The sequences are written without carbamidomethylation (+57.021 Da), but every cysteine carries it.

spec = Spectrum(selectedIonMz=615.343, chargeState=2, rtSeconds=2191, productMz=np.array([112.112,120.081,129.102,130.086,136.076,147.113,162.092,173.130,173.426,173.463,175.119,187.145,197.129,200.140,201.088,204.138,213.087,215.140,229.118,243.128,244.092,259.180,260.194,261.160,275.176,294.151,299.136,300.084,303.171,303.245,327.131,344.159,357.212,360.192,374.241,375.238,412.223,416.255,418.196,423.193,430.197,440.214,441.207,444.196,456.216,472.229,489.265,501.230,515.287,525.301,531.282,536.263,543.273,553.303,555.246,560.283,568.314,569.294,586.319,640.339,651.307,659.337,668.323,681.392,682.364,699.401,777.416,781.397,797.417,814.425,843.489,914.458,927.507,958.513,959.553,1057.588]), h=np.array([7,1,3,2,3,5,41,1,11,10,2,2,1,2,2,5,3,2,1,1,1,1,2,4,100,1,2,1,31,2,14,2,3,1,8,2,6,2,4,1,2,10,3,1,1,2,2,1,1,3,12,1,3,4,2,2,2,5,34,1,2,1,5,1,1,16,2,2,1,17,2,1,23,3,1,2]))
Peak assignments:
112.112  a1+
129.102  y1-H2O+
130.086  y1-NH3+
136.076  imm. Y
147.113  y1+
213.087  int. PD
229.118  int. LD
260.194  y2+
275.176  a2+
303.171  b2+
327.131  int. PDN
357.212  y3-NH3+
374.241  y3+
416.255  b3+
440.214  int. LPDN
489.265  y4+
531.282  b4+
568.314  y5-H2O+
569.294  y5-NH3+
586.319  y5+
681.392  y6-H2O+
682.364  y6-NH3+
699.401  y6+
797.417  y7-NH3+
814.425  y7+
927.507  y8+
Sequences that fit:
- [+26.0157]-LYLDLPDNIK [85%]
- something else [15%]
Modified residues: an acetaldehyde adduct on the N-terminus; Calculated mass: 1228.6703 Da; Matched intensity: 66%; Bonds covered: 8 of 9; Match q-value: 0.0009; Order taken from the database: L1-Y2

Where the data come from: This sample is of Fusobacterium nucleatum subsp. nucleatum ATCC 23726 origin. Sample details: strain: ATCC 23726. The peptides result from digestion with trypsin. These are HCD spectra acquired on Orbitrap Fusion.